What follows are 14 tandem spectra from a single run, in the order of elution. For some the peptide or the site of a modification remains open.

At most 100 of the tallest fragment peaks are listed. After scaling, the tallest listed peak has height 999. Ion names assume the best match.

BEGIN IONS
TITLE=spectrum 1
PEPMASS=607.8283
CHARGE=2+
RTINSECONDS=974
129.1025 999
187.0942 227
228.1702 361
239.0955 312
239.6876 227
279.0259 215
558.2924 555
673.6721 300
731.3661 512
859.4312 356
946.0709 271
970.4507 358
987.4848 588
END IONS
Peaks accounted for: 731.3661 = y6 | 859.4312 = y7 +Q | 987.4848 = y8 +Q | 558.2924 = y9++ +K | 228.1702 = b2 +VK | 970.4507 = y8-NH3
Peptide matches:
#1 VKQQAQDLER (strong)
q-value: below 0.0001
Order not shown by the fragments: A5-R10

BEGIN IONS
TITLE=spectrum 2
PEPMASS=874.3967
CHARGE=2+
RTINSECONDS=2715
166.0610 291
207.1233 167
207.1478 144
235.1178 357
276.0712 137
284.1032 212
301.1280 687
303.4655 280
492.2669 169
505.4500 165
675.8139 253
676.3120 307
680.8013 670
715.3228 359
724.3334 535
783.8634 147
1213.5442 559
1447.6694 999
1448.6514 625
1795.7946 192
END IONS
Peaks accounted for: 492.2669 = y4 | 1213.5442 = y11 | 675.8139 = y12++ +H | 1447.6694 = y13 +P | 724.3334 = y13++ | 301.1280 = b2 +YH | 715.3228 = y13-H2O++ | 783.8634 = y14-H2O++ | 207.1233 = internal-HP-CO | 235.1178 = internal-HP | 676.3120 = y12++ iso1
Peptide matches:
#1 YHPHGDSAVYESMVR (strong)
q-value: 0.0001
Order not shown by the fragments: Y1-H2, G5-E11, S12-R15

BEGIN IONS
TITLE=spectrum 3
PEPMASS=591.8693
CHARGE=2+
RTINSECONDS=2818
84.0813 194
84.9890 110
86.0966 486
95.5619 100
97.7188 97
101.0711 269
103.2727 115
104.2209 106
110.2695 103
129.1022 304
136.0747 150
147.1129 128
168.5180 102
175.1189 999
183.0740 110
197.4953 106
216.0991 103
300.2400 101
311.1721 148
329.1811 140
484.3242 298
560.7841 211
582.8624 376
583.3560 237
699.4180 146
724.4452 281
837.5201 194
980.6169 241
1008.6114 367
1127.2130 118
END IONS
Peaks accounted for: 175.1189 = y1 +R | 484.3242 = y4 +PVI | 329.1811 = b3 +LSQ | 699.4180 = b6 +LTR | 1008.6114 = b9 +PVI | 724.4452 = y6-NH3 | 837.5201 = y7-NH3 | 311.1721 = b3-H2O | 582.8624 = prec-H2O++ | 583.3560 = prec-NH3++ | 216.0991 = internal-SQ | 86.0966 = imm. L/I | 101.0711 = imm. Q
Peptide matches:
#1 LSQLTRPVIR (strong)
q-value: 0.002
Order not shown by the fragments: L1-Q3, L4-R6, P7-I9

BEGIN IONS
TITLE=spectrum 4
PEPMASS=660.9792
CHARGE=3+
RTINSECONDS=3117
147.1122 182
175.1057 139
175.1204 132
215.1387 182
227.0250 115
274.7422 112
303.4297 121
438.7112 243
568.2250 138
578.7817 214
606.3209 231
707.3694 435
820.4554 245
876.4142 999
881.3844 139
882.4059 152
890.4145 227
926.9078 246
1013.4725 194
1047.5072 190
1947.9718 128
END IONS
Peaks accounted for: 175.1204 = y1 +R | 876.4142 = y7 | 438.7112 = y7++ | 1013.4725 = y8 +H | 926.9078 = y16++
Peptide matches:
#1 KTSSSAWGYHPQEFAER (strong)
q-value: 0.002
Order not shown by the fragments: T2-Y9, P11-E16

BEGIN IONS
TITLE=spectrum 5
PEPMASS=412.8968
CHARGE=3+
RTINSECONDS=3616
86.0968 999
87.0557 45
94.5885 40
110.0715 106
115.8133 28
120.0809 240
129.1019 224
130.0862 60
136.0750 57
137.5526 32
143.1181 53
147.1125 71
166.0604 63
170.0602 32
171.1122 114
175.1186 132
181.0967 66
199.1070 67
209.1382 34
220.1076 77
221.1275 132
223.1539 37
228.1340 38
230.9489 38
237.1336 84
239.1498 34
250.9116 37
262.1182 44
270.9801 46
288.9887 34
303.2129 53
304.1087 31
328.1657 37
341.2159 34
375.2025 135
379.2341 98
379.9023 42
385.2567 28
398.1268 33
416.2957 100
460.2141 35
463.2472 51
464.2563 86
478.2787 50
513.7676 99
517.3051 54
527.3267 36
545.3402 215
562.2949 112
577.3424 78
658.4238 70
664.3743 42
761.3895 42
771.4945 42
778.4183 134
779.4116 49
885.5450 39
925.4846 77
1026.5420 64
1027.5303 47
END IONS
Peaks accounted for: 147.1125 = y1 +K | 517.3051 = y4 +NQK | 664.3743 = y5 +F | 778.4183 = y6 +N | 925.4846 = y7 +F | 463.2472 = y7++ | 1026.5420 = y8 +T | 513.7676 = y8++ | 562.2949 = y9++ +P | 375.2025 = y9+++ | 129.1019 = y1-H2O | 130.0862 = y1-NH3 | 385.2567 = y3-H2O | 761.3895 = y6-NH3 | 171.1122 = internal-PT-CO | 181.0967 = internal-PT-H2O | 199.1070 = internal-PT | 262.1182 = internal-FN | 460.2141 = internal-PTFN | 86.0968 = imm. L/I | 87.0557 = imm. N | 120.0809 = imm. F
Peptide matches:
#1 IPTFNFNQKK (very strong)
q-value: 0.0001
Order not shown by the fragments: N7-K9
Likely also present: VHINILEIKR, 3+, precursor 412.26. Ions: 175.1186 = y1 | 237.1336 = b2 | 303.2129 = y2 | 416.2957 = y3 | 464.2563 = b4 | 545.3402 = y4 | 577.3424 = b5 | 658.4238 = y5 | 885.5450 = y7

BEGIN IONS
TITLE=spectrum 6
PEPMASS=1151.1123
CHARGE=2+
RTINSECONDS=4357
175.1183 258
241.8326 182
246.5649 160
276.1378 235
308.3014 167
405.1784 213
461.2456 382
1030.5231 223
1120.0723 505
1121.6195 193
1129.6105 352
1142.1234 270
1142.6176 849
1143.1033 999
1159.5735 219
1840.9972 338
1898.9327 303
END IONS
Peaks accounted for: 175.1183 = y1 +R | 461.2456 = y4 +GTQ | 1840.9972 = b17 | 1142.1234 = prec-H2O++ | 1142.6176 = prec-NH3++
Peptide matches:
#1 IRFPETSGIGIKPVSEEGTQR (weak)

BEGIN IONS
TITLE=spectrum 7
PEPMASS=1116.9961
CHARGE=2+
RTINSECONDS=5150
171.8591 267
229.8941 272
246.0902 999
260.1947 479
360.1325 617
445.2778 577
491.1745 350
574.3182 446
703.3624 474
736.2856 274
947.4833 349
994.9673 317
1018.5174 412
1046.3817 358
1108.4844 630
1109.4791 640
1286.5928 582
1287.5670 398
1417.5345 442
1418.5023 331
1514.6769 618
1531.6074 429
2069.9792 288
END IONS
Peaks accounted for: 260.1947 = y2 +IK | 445.2778 = y4 +NA | 574.3182 = y5 +E | 703.3624 = y6 +E | 947.4833 = y8 +MI | 1018.5174 = y9 +A | 246.0902 = b2 +NM | 360.1325 = b3 +N | 491.1745 = b4 +M | 1417.5345 = b12 | 1108.4844 = prec-NH3++
Peptide matches:
#1 NMNMEVNNHMAMIEENAIK (very strong)
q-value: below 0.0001
Order not shown by the fragments: N1-M2, E5-M10, N16-A17, I18-K19

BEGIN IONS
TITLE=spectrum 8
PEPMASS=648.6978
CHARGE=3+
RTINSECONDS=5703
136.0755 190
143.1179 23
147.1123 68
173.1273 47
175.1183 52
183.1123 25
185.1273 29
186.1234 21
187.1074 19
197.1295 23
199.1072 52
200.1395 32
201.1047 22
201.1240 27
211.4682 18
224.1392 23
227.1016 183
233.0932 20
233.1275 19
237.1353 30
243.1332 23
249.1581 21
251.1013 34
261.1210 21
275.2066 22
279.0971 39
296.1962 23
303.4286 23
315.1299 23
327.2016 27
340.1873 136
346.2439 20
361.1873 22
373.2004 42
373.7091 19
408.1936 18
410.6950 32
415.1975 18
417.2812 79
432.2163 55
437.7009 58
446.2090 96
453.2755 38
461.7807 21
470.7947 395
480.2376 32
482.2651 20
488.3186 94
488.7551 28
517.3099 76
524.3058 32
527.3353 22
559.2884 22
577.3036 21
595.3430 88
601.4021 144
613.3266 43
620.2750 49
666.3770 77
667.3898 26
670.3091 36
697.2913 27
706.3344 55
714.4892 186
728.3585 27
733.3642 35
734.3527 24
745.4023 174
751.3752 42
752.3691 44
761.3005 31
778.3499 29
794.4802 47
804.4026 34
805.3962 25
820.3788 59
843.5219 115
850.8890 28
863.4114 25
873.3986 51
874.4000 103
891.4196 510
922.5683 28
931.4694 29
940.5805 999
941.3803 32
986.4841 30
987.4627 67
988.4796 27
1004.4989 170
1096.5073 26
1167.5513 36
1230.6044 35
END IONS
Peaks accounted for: 147.1123 = y1 +K | 275.2066 = y2 +K | 346.2439 = y3 +A | 417.2812 = y4 +A | 488.3186 = y5 +A | 601.4021 = y6 +L | 714.4892 = y7 +I | 843.5219 = y8 +E | 940.5805 = y9 +P | 470.7947 = y9++ | 527.3353 = y10++ +L | 279.0971 = b2 +YD | 706.3344 = b6 | 820.3788 = b7 +N | 410.6950 = b7++ | 891.4196 = b8 +A | 446.2090 = b8++ | 1004.4989 = b9 +L | 1230.6044 = b11 +PE | 922.5683 = y9-H2O | 559.2884 = b5-H2O | 874.4000 = b8-NH3 | 437.7009 = b8-NH3++ | 986.4841 = b9-H2O | 251.1013 = a2 | 185.1273 = internal-AL | 186.1234 = internal-GK | 199.1072 = internal-PE-CO | 200.1395 = internal-AK | 227.1016 = internal-PE | 243.1332 = internal-IE | 315.1299 = internal-ENA | 327.2016 = internal-LAAA | 340.1873 = internal-LPE | 524.3058 = internal-PEILA | 595.3430 = internal-PEILAA | 136.0755 = imm. Y
Peptide matches:
#1 YDGKIENALPEILAAAKK (very strong)
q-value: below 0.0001
Order not shown by the fragments: Y1-D2, G3-E6

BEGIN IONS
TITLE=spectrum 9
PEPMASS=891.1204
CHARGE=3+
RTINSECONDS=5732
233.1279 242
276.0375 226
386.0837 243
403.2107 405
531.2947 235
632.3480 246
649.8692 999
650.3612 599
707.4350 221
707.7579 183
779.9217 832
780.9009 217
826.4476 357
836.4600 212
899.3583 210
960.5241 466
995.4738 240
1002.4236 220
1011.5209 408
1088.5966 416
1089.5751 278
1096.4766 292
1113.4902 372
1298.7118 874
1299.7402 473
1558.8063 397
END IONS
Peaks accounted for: 403.2107 = y3 +PMR | 531.2947 = y4 +K | 632.3480 = y5 +T | 960.5241 = y8 +NTL | 1088.5966 = y9 +Q | 1298.7118 = y11 +PL | 649.8692 = y11++ | 1558.8063 = y13 +PY | 779.9217 = y13++ | 836.4600 = y14++ +L | 899.3583 = b8 | 1113.4902 = b10 +TL | 1096.4766 = b10-NH3
Peptide matches:
#1 [Gln->pyro-Glu]-QKQSEEADTLPYPLQNTLTKPMR (strong)
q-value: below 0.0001
Order not shown by the fragments: Q1-D8, P11-Y12, P13-L14, N16-L18, P21-R23

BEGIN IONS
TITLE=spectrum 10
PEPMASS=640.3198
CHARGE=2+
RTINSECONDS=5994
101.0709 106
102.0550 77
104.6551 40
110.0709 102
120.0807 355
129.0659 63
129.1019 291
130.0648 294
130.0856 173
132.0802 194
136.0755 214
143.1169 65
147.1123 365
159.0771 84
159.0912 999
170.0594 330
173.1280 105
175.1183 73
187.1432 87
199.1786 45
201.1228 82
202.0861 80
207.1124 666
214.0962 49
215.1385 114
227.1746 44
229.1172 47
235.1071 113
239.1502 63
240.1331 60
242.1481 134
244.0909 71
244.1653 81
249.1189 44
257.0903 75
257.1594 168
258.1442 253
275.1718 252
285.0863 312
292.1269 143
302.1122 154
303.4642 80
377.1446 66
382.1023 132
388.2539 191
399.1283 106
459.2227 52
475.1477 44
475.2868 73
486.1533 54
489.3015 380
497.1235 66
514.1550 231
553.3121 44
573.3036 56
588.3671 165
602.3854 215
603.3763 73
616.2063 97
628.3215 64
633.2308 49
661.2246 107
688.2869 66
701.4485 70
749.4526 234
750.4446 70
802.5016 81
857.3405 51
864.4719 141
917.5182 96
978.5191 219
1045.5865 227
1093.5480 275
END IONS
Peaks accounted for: 147.1123 = y1 +K | 275.1718 = y2 +Q | 388.2539 = y3 +I | 489.3015 = y4 +T | 602.3854 = y5 +L | 749.4526 = y6 +F | 864.4719 = y7 +D | 978.5191 = y8 +N | 1093.5480 = y9 +D | 302.1122 = b2 +WD | 129.1019 = y1-H2O | 130.0856 = y1-NH3 | 257.1594 = y2-H2O | 258.1442 = y2-NH3 | 399.1283 = b3-NH3 | 514.1550 = b4-NH3 | 661.2246 = b5-NH3 | 187.1432 = internal-LT-CO | 215.1385 = internal-LT | 242.1481 = internal-IQ | 377.1446 = internal-NDF | 101.0709 = imm. Q | 120.0807 = imm. F | 159.0912 = imm. W
Peptide matches:
#1 WDNDFLTIQK (very strong)
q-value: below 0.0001
Order not shown by the fragments: none
Likely also present: SFGADTILTNIK, 2+, precursor 640.35. Ions: 235.1071 = b2 | 292.1269 = b3 | 475.2868 = y4 | 588.3671 = y5 | 701.4485 = y6 | 802.5016 = y7 | 1045.5865 = y10

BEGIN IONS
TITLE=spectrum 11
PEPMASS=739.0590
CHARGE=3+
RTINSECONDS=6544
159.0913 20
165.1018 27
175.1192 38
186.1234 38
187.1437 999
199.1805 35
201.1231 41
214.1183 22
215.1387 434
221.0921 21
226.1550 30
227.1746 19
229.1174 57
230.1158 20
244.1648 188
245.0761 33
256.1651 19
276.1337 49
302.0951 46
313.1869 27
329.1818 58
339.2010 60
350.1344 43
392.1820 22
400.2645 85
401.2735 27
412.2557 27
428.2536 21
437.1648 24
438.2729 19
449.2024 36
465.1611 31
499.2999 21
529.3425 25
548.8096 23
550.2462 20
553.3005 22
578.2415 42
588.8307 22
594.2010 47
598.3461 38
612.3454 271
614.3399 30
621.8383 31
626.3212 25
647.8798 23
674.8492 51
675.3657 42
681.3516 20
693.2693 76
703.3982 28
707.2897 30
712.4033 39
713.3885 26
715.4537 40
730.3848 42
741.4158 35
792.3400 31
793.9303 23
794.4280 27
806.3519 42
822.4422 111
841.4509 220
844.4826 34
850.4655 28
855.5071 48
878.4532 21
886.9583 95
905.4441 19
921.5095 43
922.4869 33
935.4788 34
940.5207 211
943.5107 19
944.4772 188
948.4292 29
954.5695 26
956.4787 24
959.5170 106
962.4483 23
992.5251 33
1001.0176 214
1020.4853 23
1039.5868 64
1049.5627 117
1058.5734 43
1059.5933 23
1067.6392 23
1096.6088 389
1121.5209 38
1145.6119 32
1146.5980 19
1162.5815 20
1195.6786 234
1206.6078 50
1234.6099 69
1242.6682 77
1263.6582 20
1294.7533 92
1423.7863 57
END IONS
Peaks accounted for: 244.1648 = y2 +PK | 400.2645 = y3 +R | 612.3454 = y5 +PD | 841.4509 = y7 +TQ | 940.5207 = y8 +V | 1039.5868 = y9 +V | 1096.6088 = y10 +G | 548.8096 = y10++ | 1195.6786 = y11 +V | 598.3461 = y11++ | 1294.7533 = y12 +V | 647.8798 = y12++ | 1423.7863 = y13 +E | 712.4033 = y13++ | 793.9303 = y14++ +Y | 822.4422 = y15++ +G | 886.9583 = y16++ +E | 944.4772 = y17++ +D | 1001.0176 = y18++ +I | 215.1387 = b2 +TL | 1020.4853 = b9 | 226.1550 = y2-H2O | 703.3982 = y13-H2O++ | 878.4532 = y16-NH3++ | 935.4788 = y17-H2O++ | 187.1437 = a2 | 199.1805 = internal-LI-CO | 201.1231 = internal-VT | 221.0921 = internal-GY | 227.1746 = internal-LI | 229.1174 = internal-ID | 245.0761 = internal-DE | 256.1651 = internal-VVG | 350.1344 = internal-EGY | 392.1820 = internal-YEV | 449.2024 = internal-GYEV | 465.1611 = internal-DEGY | 794.4280 = y14++ iso1
Peptide matches:
#1 TLIDEGYEVVGVVTQPDRPK (very strong)
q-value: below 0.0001
Order not shown by the fragments: T1-L2, T14-Q15, P16-D17, P19-K20
Likely also present: TLNVGAAFTDVLQK, 2+, precursor 738.91. Ions: 329.1818 = b3 | 428.2536 = b4 | 850.4655 = y7 | 921.5095 = y8 | 1049.5627 = y10

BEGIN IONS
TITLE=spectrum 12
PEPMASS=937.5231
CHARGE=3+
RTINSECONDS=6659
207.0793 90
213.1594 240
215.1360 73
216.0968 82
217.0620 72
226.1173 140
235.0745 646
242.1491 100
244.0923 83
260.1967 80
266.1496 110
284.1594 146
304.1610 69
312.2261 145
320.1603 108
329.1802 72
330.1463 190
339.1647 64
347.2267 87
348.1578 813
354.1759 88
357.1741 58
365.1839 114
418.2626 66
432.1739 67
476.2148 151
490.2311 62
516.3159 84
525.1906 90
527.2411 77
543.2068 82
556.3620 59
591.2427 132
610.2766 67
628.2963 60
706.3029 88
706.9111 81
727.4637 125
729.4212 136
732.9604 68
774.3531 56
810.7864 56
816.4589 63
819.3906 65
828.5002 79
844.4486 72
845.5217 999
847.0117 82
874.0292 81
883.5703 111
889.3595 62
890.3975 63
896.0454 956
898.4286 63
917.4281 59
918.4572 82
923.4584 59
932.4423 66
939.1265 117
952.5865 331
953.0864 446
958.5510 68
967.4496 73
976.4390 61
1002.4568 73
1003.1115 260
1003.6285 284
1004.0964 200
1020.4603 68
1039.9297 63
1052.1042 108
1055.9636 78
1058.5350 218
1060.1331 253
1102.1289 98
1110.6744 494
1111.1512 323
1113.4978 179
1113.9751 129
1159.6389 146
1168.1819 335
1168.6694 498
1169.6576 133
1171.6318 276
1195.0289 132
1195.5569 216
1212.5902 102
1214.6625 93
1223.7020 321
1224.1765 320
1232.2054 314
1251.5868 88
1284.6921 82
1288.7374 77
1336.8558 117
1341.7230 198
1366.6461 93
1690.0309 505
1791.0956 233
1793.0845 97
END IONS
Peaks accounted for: 260.1967 = y2 +IK | 347.2267 = y3 +S | 418.2626 = y4 +A | 727.4637 = y7 +PVI | 883.5703 = y8 +R | 1336.8558 = y12 | 732.9604 = y13++ +Q | 1690.0309 = y15 +PQ | 845.5217 = y15++ | 1791.0956 = y16 +T | 896.0454 = y16++ | 952.5865 = y17++ +I | 1003.1115 = y18++ +T | 1060.1331 = y19++ +N | 1168.1819 = y21++ +DT | 1232.2054 = y22++ +Q | 1288.7374 = y23++ +I | 235.0745 = b2 +M[Oxidation]S | 348.1578 = b3 +I | 476.2148 = b4 +Q | 591.2427 = b5 +D | 1020.4603 = b9 | 1102.1289 = y20-NH3++ | 217.0620 = b2-H2O | 284.1594 = b3-CH4SO | 330.1463 = b3-H2O | 527.2411 = b5-CH4SO | 628.2963 = b6-CH4SO | 889.3595 = b8-H2O | 1002.4568 = b9-H2O | 207.0793 = a2 | 320.1603 = a3 | 213.1594 = internal-VI | 216.0968 = internal-TN | 226.1173 = internal-PQ | 242.1491 = internal-IQ | 244.0923 = internal-QD | 329.1802 = internal-SIQ | 354.1759 = internal-PQQ | 357.1741 = internal-IQD | 432.1739 = internal-DTNT | 953.0864 = y17++ iso1
Peptide matches:
#1 M[Oxidation]SIQDTNTITPQQLINIRPVIASIK (very strong)
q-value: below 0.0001
Order not shown by the fragments: M1-S2, P11-Q12, L14-I17, P19-I21, I24-K25

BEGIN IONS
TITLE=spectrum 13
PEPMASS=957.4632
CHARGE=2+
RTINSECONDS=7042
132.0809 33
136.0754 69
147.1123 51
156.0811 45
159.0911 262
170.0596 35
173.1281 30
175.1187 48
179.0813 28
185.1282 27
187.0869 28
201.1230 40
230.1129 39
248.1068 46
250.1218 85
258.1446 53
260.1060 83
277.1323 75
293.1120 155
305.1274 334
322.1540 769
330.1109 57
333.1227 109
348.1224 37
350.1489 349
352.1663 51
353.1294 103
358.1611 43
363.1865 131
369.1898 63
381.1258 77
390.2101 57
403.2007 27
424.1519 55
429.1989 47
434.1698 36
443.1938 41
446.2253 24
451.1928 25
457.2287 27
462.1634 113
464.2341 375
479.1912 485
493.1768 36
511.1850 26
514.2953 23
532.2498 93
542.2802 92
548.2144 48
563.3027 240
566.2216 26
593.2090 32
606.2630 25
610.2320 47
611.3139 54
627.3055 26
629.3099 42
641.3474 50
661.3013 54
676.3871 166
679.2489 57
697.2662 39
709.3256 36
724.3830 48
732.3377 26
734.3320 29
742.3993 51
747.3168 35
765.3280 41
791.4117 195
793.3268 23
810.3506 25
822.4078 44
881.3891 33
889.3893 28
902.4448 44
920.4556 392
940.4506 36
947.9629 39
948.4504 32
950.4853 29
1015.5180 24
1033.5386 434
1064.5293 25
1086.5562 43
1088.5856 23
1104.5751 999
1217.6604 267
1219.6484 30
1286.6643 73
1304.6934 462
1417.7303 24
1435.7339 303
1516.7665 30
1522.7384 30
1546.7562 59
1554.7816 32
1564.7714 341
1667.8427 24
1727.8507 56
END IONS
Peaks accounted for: 147.1123 = y1 +K | 363.1865 = y3 +SE | 464.2341 = y4 +T | 563.3027 = y5 +V | 676.3871 = y6 +I | 791.4117 = y7 +D | 920.4556 = y8 +E | 1033.5386 = y9 +I | 1104.5751 = y10 +A | 1217.6604 = y11 +I | 1304.6934 = y12 +S | 1435.7339 = y13 +M | 1564.7714 = y14 +E | 1727.8507 = y15 +Y | 350.1489 = b2 +WY | 479.1912 = b3 +E | 610.2320 = b4 +M | 697.2662 = b5 +S | 810.3506 = b6 +I | 881.3891 = b7 +A | 258.1446 = y2-H2O | 446.2253 = y4-H2O | 902.4448 = y8-H2O | 1086.5562 = y10-H2O | 1417.7303 = y13-H2O | 1546.7562 = y14-H2O | 679.2489 = b5-H2O | 322.1540 = a2 | 451.1928 = a3 | 948.4504 = prec-H2O++ | 173.1281 = internal-SI-CO | 185.1282 = internal-IA | 201.1230 = internal-SI | 293.1120 = internal-YE | 330.1109 = internal-EMS-H2O | 348.1224 = internal-EMS | 358.1611 = internal-IED | 403.2007 = internal-MSIA | 424.1519 = internal-YEM | 429.1989 = internal-AIED | 457.2287 = internal-EDIV | 511.1850 = internal-YEMS | 136.0754 = imm. Y | 159.0911 = imm. W
Peptide matches:
#1 WYEMSIAIEDIVTSEK (very strong)
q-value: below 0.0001
Order not shown by the fragments: S14-E15

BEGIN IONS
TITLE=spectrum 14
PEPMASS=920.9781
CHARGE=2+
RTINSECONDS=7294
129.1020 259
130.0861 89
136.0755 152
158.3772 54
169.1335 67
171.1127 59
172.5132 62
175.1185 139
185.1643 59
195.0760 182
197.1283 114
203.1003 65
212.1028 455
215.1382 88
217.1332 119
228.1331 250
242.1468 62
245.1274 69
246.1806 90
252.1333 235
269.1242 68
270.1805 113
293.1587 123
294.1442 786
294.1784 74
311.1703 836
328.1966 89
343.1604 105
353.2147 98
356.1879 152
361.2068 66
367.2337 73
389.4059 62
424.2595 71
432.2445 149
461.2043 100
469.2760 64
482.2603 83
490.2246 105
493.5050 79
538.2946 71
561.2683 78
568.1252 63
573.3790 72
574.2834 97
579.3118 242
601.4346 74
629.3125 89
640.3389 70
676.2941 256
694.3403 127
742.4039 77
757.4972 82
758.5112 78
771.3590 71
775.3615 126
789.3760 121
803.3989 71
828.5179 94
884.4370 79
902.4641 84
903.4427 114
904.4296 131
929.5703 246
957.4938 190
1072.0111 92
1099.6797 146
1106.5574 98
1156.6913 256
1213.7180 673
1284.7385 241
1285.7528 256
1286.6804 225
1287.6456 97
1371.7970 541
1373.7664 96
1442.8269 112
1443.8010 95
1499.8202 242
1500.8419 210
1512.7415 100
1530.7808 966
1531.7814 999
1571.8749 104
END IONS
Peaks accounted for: 294.1784 = y2 +FK | 482.2603 = y4 +ST | 742.4039 = y6 +LF | 957.4938 = y8 +SQ | 1286.6804 = y11 +SEI | 1530.7808 = y13 +PF | 212.1028 = b2 +NP | 311.1703 = b3 +V | 771.3590 = b7 | 884.4370 = b8 +I | 129.1020 = y1-H2O | 130.0861 = y1-NH3 | 1512.7415 = y13-H2O | 195.0760 = b2-NH3 | 293.1587 = b3-H2O | 294.1442 = b3-NH3 | 574.2834 = internal-PFSEI | 1531.7814 = y13 iso1
Peptide matches:
#1 NPVPFSEISQLFSTFK (very strong)
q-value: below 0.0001
Order not shown by the fragments: N1-P2, P4-F5, S6-E7, S9-Q10, L11-F12, S13-T14, F15-K16
Likely also present: IGVAGASAGGGLTAALTLLAR, 2+, precursor 920.54. Ions: 171.1127 = b2 | 175.1185 = y1 | 270.1805 = b3 | 469.2760 = b6 | 929.5703 = y9 | 1099.6797 = y11 | 1156.6913 = y12 | 1213.7180 = y13 | 1442.8269 = y16

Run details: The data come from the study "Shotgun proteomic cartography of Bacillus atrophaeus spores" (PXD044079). The specimen is from Bacillus atrophaeus ATCC 9372. Sample conditions: strain: ATCC 9372; material: spores; extract: SDS-PAGE single band, trypsin digest. Proteins were cut into peptides with trypsin. Mass spectrometer: Q Exactive HF.